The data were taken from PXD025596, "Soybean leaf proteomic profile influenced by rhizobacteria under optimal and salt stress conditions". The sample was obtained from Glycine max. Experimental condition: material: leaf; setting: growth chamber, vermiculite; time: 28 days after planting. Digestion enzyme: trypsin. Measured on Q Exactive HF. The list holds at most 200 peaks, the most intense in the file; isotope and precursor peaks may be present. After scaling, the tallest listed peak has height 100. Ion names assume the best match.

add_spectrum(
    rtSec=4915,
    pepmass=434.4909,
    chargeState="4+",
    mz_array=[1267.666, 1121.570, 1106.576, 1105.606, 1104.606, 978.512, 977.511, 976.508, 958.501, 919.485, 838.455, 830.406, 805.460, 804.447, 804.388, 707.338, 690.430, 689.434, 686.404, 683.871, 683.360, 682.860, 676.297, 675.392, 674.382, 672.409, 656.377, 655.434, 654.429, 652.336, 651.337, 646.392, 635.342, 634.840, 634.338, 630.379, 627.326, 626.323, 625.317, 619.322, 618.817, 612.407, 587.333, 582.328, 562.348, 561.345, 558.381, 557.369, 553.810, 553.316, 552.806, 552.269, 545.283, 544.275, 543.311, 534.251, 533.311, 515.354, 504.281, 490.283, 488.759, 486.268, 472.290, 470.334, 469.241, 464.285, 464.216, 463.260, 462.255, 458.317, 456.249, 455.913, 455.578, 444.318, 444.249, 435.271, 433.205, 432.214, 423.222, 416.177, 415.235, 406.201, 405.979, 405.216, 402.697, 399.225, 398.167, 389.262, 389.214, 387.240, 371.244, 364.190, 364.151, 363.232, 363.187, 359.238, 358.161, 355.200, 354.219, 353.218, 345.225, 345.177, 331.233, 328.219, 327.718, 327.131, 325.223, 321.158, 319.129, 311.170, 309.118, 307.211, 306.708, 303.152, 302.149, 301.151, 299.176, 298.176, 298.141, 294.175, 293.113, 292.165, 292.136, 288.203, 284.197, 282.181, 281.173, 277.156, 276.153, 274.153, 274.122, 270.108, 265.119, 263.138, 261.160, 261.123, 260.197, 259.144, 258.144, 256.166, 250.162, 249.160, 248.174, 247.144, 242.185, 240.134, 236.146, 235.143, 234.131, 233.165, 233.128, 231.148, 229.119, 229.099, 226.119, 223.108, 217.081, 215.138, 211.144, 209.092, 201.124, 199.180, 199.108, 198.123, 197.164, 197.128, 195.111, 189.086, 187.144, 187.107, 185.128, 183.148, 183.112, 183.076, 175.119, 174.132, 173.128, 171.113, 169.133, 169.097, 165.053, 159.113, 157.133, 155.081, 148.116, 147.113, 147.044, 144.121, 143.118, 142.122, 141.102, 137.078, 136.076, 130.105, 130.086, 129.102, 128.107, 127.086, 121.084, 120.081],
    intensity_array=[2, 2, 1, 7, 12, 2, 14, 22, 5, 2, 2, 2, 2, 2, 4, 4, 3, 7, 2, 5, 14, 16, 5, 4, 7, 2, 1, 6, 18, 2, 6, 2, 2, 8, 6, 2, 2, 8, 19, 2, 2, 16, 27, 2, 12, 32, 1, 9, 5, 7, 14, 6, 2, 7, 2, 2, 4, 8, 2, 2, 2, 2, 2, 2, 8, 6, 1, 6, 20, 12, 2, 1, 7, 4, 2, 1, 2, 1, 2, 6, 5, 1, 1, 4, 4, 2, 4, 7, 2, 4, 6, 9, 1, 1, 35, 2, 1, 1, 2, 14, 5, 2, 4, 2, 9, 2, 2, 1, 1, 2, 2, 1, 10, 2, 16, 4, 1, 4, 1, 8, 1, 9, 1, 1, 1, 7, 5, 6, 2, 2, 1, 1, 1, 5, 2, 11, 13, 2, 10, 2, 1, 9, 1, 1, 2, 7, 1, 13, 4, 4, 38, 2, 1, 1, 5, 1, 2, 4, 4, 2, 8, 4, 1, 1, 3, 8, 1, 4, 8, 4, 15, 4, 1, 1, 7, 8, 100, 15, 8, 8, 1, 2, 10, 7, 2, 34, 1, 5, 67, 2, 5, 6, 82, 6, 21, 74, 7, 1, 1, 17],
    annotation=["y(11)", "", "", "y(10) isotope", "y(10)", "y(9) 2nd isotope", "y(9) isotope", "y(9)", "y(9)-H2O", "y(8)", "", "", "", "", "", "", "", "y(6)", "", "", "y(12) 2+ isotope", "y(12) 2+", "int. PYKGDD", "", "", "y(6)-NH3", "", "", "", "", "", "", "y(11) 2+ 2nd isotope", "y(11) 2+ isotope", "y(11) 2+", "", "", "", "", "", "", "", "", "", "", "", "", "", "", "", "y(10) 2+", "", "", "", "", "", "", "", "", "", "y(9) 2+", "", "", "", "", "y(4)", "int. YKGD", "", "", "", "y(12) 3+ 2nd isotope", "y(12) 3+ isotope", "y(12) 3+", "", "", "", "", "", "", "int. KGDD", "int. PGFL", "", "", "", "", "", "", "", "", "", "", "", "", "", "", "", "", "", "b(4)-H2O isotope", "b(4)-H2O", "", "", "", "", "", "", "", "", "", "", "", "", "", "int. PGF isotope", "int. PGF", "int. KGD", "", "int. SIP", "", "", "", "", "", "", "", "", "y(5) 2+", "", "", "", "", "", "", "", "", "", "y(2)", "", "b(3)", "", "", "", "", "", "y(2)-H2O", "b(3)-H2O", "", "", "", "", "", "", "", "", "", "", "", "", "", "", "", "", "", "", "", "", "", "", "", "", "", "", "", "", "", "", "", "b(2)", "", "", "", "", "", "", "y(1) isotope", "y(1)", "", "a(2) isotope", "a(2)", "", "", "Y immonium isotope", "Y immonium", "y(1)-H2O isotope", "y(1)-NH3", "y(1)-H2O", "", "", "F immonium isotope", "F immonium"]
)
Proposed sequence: AVSIPYKGDDKPGFLK (0.99)
Elemental formula: C81H127N19O23
Calculated monoisotopic mass: 1733.9352 Da
Mass error: -0.4 ppm
Intensity explained: 41%
Bond coverage: 12 of 15
Measured neutral mass: 1733.934 Da
Probable second peptide in the scan: KFLDGIYVSEK [z=3] - 276.153 -> y(2); 363.187 -> y(3); 462.255 -> y(4); 504.281 -> b(4); 625.317 -> y(5); 674.382 -> b(6)